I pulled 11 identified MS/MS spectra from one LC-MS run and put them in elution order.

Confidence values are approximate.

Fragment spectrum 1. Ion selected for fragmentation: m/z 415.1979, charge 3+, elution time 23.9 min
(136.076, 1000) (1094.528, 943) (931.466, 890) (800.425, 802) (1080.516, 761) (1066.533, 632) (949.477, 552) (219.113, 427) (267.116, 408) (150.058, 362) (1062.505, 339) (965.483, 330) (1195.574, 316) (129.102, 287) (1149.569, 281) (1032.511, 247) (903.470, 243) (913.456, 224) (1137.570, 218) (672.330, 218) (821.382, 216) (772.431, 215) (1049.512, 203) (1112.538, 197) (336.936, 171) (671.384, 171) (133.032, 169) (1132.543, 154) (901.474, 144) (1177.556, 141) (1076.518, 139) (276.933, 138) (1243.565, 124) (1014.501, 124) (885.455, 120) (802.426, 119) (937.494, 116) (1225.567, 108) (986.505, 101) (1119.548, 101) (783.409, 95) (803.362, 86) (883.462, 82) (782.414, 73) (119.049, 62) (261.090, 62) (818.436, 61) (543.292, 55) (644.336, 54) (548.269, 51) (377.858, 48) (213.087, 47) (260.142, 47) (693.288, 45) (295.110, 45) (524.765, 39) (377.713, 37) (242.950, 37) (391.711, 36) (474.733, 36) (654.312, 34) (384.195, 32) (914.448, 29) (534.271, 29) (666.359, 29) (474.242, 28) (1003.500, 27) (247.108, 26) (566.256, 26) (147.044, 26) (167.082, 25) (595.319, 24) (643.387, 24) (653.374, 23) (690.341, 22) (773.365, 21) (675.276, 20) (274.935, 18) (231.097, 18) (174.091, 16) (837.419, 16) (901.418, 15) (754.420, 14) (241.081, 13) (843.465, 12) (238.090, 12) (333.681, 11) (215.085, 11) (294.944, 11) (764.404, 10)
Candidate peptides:
1. YMKKREEEM, probability 99%
Explained peaks: y1 = 150.06 | y5 = 693.29 | y6 = 821.38 | y7 = 949.48 | y8 = 1080.52 | b2 = 295.11 | b7 = 965.48 | b8 = 1094.53 | y2-H2O = 261.09 | y5-H2O = 675.28 | y7-H2O = 931.47 | y8-H2O = 1062.51 | b4-NH3 = 534.27 | b6-H2O = 818.44 | b7-H2O(2+) = 474.24 | b7-NH3(2+) = 474.73 | b8-H2O = 1076.52 | a2 = 267.12 | a7 = 937.49 | a8 = 1066.53 | internal MK = 260.14 | internal KREE = 543.29 | immonium Y = 136.08

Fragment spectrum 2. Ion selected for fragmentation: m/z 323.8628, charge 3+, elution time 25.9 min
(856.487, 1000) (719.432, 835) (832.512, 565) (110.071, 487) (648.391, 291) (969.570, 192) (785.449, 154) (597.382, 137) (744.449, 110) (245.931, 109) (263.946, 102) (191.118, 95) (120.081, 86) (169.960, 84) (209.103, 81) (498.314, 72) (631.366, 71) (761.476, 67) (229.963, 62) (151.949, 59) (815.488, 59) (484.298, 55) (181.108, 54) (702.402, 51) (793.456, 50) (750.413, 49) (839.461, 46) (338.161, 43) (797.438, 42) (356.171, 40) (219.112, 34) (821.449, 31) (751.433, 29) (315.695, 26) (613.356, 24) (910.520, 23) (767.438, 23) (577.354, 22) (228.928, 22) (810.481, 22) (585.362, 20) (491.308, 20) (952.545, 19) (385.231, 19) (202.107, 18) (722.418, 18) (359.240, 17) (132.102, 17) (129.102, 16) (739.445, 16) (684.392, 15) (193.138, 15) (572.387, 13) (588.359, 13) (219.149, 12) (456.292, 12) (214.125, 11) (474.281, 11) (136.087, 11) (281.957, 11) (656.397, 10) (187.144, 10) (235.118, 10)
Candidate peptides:
1. HAFVRRAL, probability 99%
Explained peaks: y1 = 132.10 | y3 = 359.24 | y6 = 761.48 | y7 = 832.51 | b2 = 209.10 | b3 = 356.17 | b6 = 767.44 | y4-NH3 = 498.31 | y5-NH3 = 597.38 | y6-NH3 = 744.45 | y7-NH3 = 815.49 | b3-H2O = 338.16 | b6-NH3 = 750.41 | b7-NH3 = 821.45 | a2 = 181.11 | a6 = 739.45 | p = 969.57 | internal AFVR = 474.28 | immonium H = 110.07 | immonium F = 120.08

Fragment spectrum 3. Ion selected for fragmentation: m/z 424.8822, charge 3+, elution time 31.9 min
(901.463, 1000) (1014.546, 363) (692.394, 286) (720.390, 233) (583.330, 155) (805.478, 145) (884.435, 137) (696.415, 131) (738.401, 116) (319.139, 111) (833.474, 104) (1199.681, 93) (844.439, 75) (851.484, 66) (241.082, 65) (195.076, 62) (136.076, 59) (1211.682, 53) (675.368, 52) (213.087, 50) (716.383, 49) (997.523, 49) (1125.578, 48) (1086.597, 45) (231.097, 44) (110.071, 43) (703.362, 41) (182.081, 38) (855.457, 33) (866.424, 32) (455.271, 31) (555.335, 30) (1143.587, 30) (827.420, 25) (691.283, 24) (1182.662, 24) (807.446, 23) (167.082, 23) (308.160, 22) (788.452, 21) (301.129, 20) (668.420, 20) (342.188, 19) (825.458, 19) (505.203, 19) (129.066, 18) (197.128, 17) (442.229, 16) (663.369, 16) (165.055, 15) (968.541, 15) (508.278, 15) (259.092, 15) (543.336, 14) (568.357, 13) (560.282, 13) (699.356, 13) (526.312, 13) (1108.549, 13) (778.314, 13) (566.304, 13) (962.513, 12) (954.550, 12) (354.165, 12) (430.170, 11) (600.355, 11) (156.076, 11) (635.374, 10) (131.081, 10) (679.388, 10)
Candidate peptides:
1. EELGQRLQHY, probability 99%
Explained peaks: y1 = 182.08 | y2 = 319.14 | y4 = 560.28 | y5 = 716.38 | y6 = 844.44 | y7 = 901.46 | y8 = 1014.55 | y9 = 1143.59 | b2 = 259.09 | y2-H2O = 301.13 | y3-NH3 = 430.17 | y5-NH3 = 699.36 | y6-NH3 = 827.42 | y7-NH3 = 884.44 | y8-NH3 = 997.52 | y9-H2O = 1125.58 | b2-H2O = 241.08 | b3-H2O = 354.17 | a2 = 231.10 | internal GQR = 342.19 | internal LGQR = 455.27 | internal QRLQ = 526.31 | immonium H = 110.07 | immonium Y = 136.08

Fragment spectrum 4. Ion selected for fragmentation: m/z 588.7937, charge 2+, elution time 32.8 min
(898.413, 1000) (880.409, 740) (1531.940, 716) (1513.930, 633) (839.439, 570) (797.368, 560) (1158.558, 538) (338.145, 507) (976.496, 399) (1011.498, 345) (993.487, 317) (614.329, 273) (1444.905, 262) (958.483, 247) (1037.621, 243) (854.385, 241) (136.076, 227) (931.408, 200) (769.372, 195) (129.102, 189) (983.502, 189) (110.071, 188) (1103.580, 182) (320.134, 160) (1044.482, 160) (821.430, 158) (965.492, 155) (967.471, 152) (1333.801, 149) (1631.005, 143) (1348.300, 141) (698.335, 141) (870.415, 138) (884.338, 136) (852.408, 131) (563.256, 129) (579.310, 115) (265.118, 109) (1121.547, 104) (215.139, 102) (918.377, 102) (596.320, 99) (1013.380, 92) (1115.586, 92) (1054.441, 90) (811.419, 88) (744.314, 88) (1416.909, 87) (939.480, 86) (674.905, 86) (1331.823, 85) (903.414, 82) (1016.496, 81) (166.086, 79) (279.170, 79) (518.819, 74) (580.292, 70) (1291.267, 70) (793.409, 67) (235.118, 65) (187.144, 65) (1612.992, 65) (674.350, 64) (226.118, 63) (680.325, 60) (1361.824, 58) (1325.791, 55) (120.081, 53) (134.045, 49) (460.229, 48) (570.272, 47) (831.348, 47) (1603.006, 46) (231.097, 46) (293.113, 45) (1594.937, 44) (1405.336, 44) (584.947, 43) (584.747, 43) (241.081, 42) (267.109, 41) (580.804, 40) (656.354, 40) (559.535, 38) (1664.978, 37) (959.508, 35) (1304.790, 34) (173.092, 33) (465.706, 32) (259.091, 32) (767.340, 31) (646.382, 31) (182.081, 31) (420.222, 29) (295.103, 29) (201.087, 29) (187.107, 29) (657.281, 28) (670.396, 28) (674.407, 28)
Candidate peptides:
1. AEHPQPHTLF, probability 99%
Explained peaks: y1 = 166.09 | y2 = 279.17 | y5 = 614.33 | y7 = 839.44 | y7(2+) = 420.22 | y8 = 976.50 | b2 = 201.09 | b3 = 338.15 | b5 = 563.26 | b7 = 797.37 | b8 = 898.41 | b9 = 1011.50 | y5-H2O = 596.32 | y7-H2O = 821.43 | y8-H2O = 958.48 | b3-H2O = 320.13 | b8-H2O = 880.41 | b9-H2O = 993.49 | a2 = 173.09 | a7 = 769.37 | a8 = 870.42 | a9 = 983.50 | internal TL-CO = 187.14 | internal TL = 215.14 | internal PQ = 226.12 | internal HP = 235.12 | internal EH = 267.11 | internal HPQP = 460.23 | immonium H = 110.07 | immonium F = 120.08

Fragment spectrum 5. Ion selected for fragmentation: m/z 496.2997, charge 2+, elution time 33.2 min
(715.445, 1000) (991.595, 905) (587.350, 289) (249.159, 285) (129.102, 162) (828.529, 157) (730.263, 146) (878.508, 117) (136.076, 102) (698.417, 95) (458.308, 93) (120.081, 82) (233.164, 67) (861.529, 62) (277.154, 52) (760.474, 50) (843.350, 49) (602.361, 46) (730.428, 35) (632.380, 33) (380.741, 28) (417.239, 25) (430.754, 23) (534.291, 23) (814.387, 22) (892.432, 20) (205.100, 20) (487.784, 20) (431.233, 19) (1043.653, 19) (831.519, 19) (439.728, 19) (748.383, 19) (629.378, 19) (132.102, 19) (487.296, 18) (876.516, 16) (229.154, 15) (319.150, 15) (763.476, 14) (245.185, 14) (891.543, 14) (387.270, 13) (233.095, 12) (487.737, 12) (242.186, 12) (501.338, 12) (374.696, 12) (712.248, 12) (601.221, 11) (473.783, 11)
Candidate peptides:
1. YIKEAVRL, probability 99%
Explained peaks: y1 = 132.10 | y3 = 387.27 | y4 = 458.31 | y5 = 587.35 | y6 = 715.45 | y7 = 828.53 | b2 = 277.15 | b4 = 534.29 | b7(2+) = 430.75 | y6-NH3 = 698.42 | a2 = 249.16 | p-H2O(2+) = 487.30 | p-NH3(2+) = 487.78 | p = 991.60 | internal IK = 242.19 | immonium Y = 136.08

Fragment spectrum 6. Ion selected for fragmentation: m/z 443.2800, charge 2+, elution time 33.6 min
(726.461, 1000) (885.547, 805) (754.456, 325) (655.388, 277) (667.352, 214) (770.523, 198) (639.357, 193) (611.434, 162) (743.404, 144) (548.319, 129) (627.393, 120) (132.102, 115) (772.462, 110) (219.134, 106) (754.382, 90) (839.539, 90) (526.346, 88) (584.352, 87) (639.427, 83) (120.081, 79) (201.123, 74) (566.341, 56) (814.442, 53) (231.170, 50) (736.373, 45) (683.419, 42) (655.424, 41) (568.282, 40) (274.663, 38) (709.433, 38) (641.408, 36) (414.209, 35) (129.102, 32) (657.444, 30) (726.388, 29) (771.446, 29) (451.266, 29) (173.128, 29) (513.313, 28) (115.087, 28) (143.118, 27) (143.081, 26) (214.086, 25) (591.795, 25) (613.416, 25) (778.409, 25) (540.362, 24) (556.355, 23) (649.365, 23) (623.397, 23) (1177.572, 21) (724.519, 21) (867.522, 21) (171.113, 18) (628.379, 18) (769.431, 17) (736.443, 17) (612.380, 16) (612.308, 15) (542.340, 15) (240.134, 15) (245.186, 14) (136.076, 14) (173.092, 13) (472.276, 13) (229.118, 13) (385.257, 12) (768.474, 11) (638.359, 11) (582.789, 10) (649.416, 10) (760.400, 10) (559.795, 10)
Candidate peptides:
1. DLRKAAVL, probability 99%
Explained peaks: y1 = 132.10 | y2 = 231.17 | y6 = 657.44 | y7 = 770.52 | b2 = 229.12 | b4 = 513.31 | b5 = 584.35 | b6 = 655.39 | b7 = 754.46 | b5-H2O = 566.34 | b6-NH3 = 638.36 | b7-H2O = 736.44 | a2 = 201.12 | a5 = 556.36 | a6 = 627.39 | a7 = 726.46 | p = 885.55
Probable co-eluting peptide: AADRPGVSL (2+), giving b2 = 143.08 | y2 = 219.13 | b4 = 414.21 | y5 = 472.28 | b6 = 568.28 | y6 = 628.38 | b7 = 667.35 | y7 = 743.40 | b8 = 754.38 | y8 = 814.44

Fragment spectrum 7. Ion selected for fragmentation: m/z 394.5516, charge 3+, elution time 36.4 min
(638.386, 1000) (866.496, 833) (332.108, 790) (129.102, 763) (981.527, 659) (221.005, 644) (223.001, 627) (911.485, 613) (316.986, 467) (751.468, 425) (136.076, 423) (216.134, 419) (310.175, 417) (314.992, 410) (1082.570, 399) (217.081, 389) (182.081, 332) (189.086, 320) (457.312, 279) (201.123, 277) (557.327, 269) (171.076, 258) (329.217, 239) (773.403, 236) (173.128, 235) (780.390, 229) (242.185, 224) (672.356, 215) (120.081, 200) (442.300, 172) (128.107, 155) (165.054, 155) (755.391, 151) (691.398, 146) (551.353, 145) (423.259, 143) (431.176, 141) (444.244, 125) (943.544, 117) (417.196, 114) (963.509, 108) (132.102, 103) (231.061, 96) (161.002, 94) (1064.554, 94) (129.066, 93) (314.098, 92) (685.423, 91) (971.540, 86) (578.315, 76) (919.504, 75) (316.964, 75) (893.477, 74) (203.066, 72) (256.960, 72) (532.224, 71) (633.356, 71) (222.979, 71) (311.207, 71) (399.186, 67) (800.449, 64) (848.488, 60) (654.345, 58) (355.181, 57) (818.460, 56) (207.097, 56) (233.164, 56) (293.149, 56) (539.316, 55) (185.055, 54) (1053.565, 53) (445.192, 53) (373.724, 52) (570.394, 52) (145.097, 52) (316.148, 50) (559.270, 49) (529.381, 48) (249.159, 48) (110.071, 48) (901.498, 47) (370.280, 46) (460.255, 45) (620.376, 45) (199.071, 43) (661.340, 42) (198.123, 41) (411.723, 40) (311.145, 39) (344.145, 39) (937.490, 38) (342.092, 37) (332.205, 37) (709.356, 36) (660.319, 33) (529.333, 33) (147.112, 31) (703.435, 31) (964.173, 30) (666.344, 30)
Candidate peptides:
1. VTDDISKIKY, probability 99%
Explained peaks: y1 = 182.08 | y2 = 310.18 | y3 = 423.26 | y4 = 551.35 | y5 = 638.39 | y6 = 751.47 | y7 = 866.50 | y8 = 981.53 | y9 = 1082.57 | b2 = 201.12 | b3 = 316.15 | b4 = 431.18 | y2-NH3 = 293.15 | y5-H2O = 620.38 | y7-H2O = 848.49 | y8-H2O = 963.51 | y9-H2O = 1064.55 | a2 = 173.13 | internal ISK-H2O = 311.21 | internal TDD-H2O = 314.10 | internal ISK = 329.22 | internal TDD = 332.11 | internal DDI = 344.15 | internal KIK = 370.28 | internal ISKI = 442.30 | internal DISK = 444.24 | internal TDDI = 445.19 | internal SKIK = 457.31 | immonium Y = 136.08

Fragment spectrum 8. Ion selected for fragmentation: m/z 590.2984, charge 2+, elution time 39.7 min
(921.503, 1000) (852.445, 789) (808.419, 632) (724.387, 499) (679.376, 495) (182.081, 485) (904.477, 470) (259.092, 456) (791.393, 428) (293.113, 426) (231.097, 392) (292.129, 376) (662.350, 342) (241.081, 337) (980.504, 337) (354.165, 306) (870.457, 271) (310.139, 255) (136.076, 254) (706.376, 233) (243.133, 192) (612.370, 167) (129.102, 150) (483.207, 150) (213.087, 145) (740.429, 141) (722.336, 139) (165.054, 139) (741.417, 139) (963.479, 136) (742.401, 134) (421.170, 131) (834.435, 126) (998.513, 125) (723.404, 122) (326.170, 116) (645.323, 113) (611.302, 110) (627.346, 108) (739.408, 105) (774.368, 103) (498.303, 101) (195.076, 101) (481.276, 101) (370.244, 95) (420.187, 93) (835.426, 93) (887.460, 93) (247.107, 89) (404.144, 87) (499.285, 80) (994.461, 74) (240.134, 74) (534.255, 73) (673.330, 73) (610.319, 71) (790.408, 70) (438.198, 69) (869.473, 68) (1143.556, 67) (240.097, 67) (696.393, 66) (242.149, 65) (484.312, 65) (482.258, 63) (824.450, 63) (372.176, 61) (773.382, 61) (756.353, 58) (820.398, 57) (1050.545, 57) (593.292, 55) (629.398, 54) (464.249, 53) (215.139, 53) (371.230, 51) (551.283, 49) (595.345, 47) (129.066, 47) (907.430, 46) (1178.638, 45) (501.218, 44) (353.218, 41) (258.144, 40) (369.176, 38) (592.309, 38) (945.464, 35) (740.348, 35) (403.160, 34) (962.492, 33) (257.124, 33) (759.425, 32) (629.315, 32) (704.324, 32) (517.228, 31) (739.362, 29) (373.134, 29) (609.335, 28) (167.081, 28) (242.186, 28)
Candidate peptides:
1. EELEKLQQY, probability 99%
Explained peaks: y1 = 182.08 | y2 = 310.14 | y3 = 438.20 | y4 = 551.28 | y5 = 679.38 | y6 = 808.42 | y7 = 921.50 | y8 = 1050.55 | b2 = 259.09 | b3 = 372.18 | b4 = 501.22 | b5 = 629.32 | b6 = 742.40 | b7 = 870.46 | b8 = 998.51 | y2-H2O = 292.13 | y2-NH3 = 293.11 | y3-H2O = 420.19 | y3-NH3 = 421.17 | y4-NH3 = 534.26 | y5-NH3 = 662.35 | y6-H2O = 790.41 | y6-NH3 = 791.39 | y7-NH3 = 904.48 | b2-H2O = 241.08 | b3-H2O = 354.17 | b4-H2O = 483.21 | b5-H2O = 611.30 | b6-H2O = 724.39 | b7-H2O = 852.45 | b8-H2O = 980.50 | a2 = 231.10 | internal EL-CO = 215.14 | internal EK-H2O = 240.13 | internal LQ = 242.15 | internal KL = 242.19 | internal EL = 243.13 | internal QQ = 257.12 | internal EK = 258.14 | internal LEK-H2O = 353.22 | internal KLQ = 370.24 | internal LEK = 371.23 | internal LEKL = 484.31 | internal KLQQ = 498.30 | internal EKLQ = 499.29 | immonium Y = 136.08
Probable co-eluting peptide: GESSFTYRAY (2+), giving y5 = 673.33 | y6 = 820.40 | y7 = 907.43 | y8 = 994.46

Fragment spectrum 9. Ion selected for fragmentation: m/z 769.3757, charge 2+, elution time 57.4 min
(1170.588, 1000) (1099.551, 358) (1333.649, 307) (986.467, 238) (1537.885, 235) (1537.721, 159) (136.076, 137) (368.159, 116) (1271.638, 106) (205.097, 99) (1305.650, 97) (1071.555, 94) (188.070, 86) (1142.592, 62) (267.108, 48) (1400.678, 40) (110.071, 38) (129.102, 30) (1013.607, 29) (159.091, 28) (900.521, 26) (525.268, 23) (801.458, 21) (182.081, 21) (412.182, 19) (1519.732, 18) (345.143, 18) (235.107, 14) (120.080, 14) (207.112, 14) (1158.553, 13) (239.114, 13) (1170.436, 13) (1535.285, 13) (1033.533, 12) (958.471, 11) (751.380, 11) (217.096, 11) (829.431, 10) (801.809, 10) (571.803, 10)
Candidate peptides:
1. HEIDRYTAIAYW, probability 99%
Explained peaks: y1 = 205.10 | y2 = 368.16 | y9 = 1158.55 | y10 = 1271.64 | y11 = 1400.68 | b2 = 267.11 | b8 = 986.47 | b9 = 1099.55 | b10 = 1170.59 | b11 = 1333.65 | a2 = 239.11 | a8 = 958.47 | a9 = 1071.56 | a10 = 1142.59 | a11 = 1305.65 | internal AY-CO = 207.11 | internal AY = 235.11 | immonium H = 110.07 | immonium Y = 136.08 | immonium W = 159.09

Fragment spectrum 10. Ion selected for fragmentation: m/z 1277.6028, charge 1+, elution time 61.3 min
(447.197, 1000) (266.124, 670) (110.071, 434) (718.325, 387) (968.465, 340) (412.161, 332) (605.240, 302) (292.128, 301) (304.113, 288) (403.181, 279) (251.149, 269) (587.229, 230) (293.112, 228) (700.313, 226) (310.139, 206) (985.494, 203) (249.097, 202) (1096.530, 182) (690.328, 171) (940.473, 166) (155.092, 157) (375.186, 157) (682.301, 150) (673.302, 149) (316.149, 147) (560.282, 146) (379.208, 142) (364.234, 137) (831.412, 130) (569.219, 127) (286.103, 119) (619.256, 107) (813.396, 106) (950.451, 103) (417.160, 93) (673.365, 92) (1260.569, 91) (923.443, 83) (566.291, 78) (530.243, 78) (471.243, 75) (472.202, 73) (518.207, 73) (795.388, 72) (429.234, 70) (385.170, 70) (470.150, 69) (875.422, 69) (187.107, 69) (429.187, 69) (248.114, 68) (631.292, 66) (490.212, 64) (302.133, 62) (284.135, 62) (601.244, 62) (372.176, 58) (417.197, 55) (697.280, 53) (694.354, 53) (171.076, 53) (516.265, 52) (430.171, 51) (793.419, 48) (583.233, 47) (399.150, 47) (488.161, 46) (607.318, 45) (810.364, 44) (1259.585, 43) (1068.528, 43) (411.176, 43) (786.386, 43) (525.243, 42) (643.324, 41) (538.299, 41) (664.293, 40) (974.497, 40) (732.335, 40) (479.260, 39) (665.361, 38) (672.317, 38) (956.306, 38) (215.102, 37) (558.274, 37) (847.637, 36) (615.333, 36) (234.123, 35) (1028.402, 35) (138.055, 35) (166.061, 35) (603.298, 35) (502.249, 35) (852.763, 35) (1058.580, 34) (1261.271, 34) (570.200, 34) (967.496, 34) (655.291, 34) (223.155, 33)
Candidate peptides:
1. STDVSDLLHQY, probability 99%
Explained peaks: y2 = 310.14 | y3 = 447.20 | y4 = 560.28 | y5 = 673.37 | y7 = 875.42 | y8 = 974.50 | b3 = 304.11 | b4 = 403.18 | b5 = 490.21 | b6 = 605.24 | b7 = 718.33 | b8 = 831.41 | b9 = 968.47 | b10 = 1096.53 | y2-H2O = 292.13 | y3-H2O = 429.19 | b5-H2O = 472.20 | b6-H2O = 587.23 | b7-H2O = 700.31 | b8-H2O = 813.40 | b9-H2O = 950.45 | a4 = 375.19 | a7 = 690.33 | a9 = 940.47 | a10 = 1068.53 | p-H2O = 1259.59 | p-NH3 = 1260.57 | internal VS = 187.11 | internal DV = 215.10 | internal LH-CO = 223.16 | internal LH = 251.15 | internal HQ = 266.12 | internal DVS = 302.13 | internal TDV = 316.15 | internal LLH = 364.23 | internal LHQ = 379.21 | internal DVSD = 417.16 | internal SDLL = 429.23 | internal DLLH = 479.26 | immonium H = 110.07

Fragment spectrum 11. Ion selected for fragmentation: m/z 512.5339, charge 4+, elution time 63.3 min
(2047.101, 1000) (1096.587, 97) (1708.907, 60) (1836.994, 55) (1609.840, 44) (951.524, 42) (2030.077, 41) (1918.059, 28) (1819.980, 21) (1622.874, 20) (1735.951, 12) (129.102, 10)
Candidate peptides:
1. (pyro)-QVKVLREDSRAAFRLFE, probability 90%
Explained peaks: y9 = 1096.59 | y13 = 1609.84 | y14 = 1708.91 | y15 = 1836.99 | b8 = 951.52 | y15-NH3 = 1819.98 | y16-H2O = 1918.06 | b14-NH3 = 1622.87 | b15-NH3 = 1735.95 | p = 2047.10

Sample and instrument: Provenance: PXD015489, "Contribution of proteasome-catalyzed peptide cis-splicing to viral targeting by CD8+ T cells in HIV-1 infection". Sample: Homo sapiens. Cells lysed, HLA-I complexes immunoprecipitated with W6/32, peptides acid-eluted, RP-HPLC fractionated (odd/even pools without beta2-microglobulin), label-free LC-MS/MS on Orbitrap Fusion Lumos with de novo sequencing. Experimental condition: strain: C8166; material: T cell line cells; treatment: uninfected; extract: HLA class I-bound peptides (W6/32 immunoprecipitation). The peptides were not produced by a protease digestion step. MS/MS acquired on Orbitrap Fusion Lumos.